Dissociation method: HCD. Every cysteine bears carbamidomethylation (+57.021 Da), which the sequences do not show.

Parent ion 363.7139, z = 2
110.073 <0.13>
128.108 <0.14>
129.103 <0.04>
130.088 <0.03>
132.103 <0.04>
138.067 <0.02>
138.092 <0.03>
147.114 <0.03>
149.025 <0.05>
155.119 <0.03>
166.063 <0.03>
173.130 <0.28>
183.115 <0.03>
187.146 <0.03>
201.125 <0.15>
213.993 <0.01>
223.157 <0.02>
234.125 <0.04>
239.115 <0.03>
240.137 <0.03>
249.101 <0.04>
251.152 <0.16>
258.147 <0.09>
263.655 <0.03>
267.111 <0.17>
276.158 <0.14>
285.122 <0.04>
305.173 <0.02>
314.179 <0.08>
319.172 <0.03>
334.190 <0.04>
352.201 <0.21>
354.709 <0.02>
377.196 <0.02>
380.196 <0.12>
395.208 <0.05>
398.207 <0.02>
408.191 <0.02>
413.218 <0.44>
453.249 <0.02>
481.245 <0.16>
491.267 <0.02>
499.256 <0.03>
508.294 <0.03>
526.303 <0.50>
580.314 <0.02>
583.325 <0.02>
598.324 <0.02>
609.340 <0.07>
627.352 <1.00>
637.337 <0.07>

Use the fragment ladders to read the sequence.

Precursor record: m/z 363.7139 | charge 2+ | neutral mass 725.413 Da.

From a start of water plus a proton (19.018), the y ions read from the C-terminal end:
y1 147.114: +128.096 = K
y2 276.158: +129.044 = E
y3 413.218: +137.060 = H
y4 526.303: +113.085 = L/I
y5 627.352: +101.049 = T
The last y ion falls 99.07 short of MH+, which corresponds to V

b ions read from the N-terminal end; the starting point is a proton (1.007):
b2 201.125: +200.118 = possibly L/I + S, or T + V (order not shown)
b? 580.314: +379.189 = an unread stretch
Between the last b ion and the whole peptide (MH+ - H2O): 128.10 = K

The peptide VTLHEK is the match, with a theoretical mass of 725.407 Da. The masses do not tell L from I, so that choice is not read from the ladders.

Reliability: 85%
Other candidates: VTIHEK, 15%
Identified fragments for the first candidate: 110.07 immonium H | 129.10 y1-H2O | 130.09 y1-NH3 | 147.11 y1 | 173.13 a2 | 183.12 b2-H2O | 201.13 b2 | 223.16 int(LH-CO) | 239.12 int(HE-CO) | 249.10 int(HE-H2O) | 251.15 int(LH) | 258.15 y2-H2O | 263.66 y4++ | 267.11 int(HE) | 276.16 y2 | 305.17 y5-H2O++ | 314.18 y5++ | 334.19 int(TLH-H2O) | 352.20 int(TLH) | 354.71 precursor-H2O++ | 380.20 int(LHE) | 395.21 y3-H2O | 413.22 y3 | 481.25 int(TLHE) | 508.29 y4-H2O | 526.30 y4 | 580.31 b5 | 609.34 y5-H2O | 627.35 y5